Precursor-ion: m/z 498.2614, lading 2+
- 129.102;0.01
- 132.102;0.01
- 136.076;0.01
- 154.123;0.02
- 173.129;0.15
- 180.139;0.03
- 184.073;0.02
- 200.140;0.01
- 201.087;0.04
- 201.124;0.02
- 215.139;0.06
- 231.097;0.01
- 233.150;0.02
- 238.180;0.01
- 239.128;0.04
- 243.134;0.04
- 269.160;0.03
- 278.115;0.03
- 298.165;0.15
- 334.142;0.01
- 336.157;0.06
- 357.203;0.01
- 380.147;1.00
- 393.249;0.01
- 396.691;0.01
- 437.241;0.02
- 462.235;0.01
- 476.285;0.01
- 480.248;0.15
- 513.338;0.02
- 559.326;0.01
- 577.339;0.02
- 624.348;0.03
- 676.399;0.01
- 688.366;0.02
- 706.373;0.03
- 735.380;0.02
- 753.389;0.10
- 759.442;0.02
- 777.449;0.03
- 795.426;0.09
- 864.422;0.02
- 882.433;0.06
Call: LEEQLNHL
Certainty: 55%
Competing matches: IEEGGLQHL (confidence 35%)
Different peptides fit this precursor.
Precursor neutral mass: 994.508 Da
Marked peaks under the best match: 132.102 -> y1, 269.160 -> y2, 624.348 -> y5, 753.389 -> y6, 882.433 -> y7, 243.134 -> b2, 864.422 -> b7, 735.380 -> y6-H2O, 215.139 -> a2

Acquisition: Taxon: Homo sapiens. Sample details: material: primary tumor tissue (colon); clinical group: colorectal adenocarcinoma; extract: HLA class I peptides (W6/32 immunoprecipitation). Measurement was carried out with no protease digestion. Recorded on Orbitrap Ascend.